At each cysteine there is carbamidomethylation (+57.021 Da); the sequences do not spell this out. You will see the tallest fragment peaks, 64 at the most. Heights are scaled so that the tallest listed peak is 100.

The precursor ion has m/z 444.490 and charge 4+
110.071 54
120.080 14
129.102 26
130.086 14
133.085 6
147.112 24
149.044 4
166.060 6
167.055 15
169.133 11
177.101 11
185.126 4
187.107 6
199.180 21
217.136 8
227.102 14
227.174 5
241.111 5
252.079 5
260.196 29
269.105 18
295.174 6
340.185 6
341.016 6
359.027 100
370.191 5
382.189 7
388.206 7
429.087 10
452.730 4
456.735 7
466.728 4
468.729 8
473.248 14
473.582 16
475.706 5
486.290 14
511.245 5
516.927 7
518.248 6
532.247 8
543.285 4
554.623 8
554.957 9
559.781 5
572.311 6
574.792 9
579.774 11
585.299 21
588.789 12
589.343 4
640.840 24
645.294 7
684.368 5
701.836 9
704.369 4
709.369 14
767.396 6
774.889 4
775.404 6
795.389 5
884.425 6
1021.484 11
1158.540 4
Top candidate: LLMHHIRDCLPELK
Est. probability: 99%
PTMs: only the fixed ones
Formula: C78H131N23O20S2
Bond coverage: 9 of 13
Source protein: Dynamin-1-like protein (DNM1L, O00429)
Protein's organism: Homo sapiens
Neutral mass: 1773.931 Da
Order not shown by the fragments: I6-C9, P11-E12
Identified fragments: immonium H at 110.071, y2 at 260.196, y1-H2O at 129.102, y10²⁺ at 640.840, y1 at 147.112, a2 at 199.180, y11³⁺ 13C at 473.582, y1-NH3 at 130.086, y11³⁺ at 473.248, y11²⁺ at 709.369, y4 at 486.290, b9²⁺ at 588.789, y13³⁺ 13C at 554.957, y13³⁺ at 554.623, int HHI at 388.206, int LMH at 382.189, y12³⁺ at 516.927, int LPE at 340.185, y9²⁺ at 572.311, b2 at 227.174, y12²⁺ at 774.889

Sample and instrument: Derived from Homo sapiens. Sample conditions: strain: HEK293; material: cells; method: SILAC labelling; fraction: 04. Proteolysis was carried out with trypsin. Spectra were acquired by HCD fragmentation.